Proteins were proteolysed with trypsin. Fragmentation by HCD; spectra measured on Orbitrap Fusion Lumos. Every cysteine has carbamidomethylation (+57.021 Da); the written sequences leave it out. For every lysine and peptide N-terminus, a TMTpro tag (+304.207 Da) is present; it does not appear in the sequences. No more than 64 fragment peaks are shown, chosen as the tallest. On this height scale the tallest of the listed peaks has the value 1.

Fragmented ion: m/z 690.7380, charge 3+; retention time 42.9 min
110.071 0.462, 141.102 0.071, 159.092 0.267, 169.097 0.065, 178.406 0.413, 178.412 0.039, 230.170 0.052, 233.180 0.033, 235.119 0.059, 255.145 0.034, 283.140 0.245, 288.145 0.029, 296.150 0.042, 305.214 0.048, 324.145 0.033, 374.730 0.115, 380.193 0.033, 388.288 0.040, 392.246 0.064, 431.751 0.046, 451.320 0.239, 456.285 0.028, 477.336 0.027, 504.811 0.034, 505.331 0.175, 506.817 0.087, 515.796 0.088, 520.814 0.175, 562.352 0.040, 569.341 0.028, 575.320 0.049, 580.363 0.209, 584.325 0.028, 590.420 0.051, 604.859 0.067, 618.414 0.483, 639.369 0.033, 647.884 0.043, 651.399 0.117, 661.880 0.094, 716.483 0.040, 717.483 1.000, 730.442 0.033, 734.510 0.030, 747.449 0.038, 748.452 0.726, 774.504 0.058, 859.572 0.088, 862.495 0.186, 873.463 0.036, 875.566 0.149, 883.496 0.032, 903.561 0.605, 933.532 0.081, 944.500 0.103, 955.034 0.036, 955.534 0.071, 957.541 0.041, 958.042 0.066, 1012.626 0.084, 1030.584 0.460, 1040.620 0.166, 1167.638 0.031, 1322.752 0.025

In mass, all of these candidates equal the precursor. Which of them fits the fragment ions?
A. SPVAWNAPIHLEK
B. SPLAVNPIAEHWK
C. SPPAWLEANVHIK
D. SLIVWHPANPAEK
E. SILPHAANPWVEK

Answer: D, SLIVWHPANPAEK. Matched b and y ions: 4 for A, 2 for B, 2 for C, 23 for D and 5 for E.

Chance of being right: 0.99
Peak annotations: 451.320 y1 +K; 580.363 y2 +E; 651.399 y3 +A; 748.452 y4 +P; 374.730 y4^2; 862.495 y5 +N; 431.751 y5^2; 933.532 y6 +A; 1030.584 y7 +P; 515.796 y7^2; 1167.638 y8 +H; 584.325 y8^2; 392.246 b1 +S; 505.331 b2 +L; 618.414 b3 +I; 717.483 b4 +V; 903.561 b5 +W; 1040.620 b6 +H; 520.814 b6^2; 569.341 b7^2 +P; 604.859 b8^2 +A; 1322.752 b9 +N; 661.880 b9^2; 562.352 y2-H2O; 730.442 y4-H2O; 575.320 y8-H2O^2; 477.336 a2; 590.420 a3; 875.566 a5; 1012.626 a6; 141.102 internal PA-CO; 169.097 internal PA; 235.119 internal HP; 283.140 internal PAN; 296.150 internal WH-CO; 324.145 internal WH; 380.193 internal PANP; 110.071 imm. H; 159.092 imm. W; 305.214 cleaved tag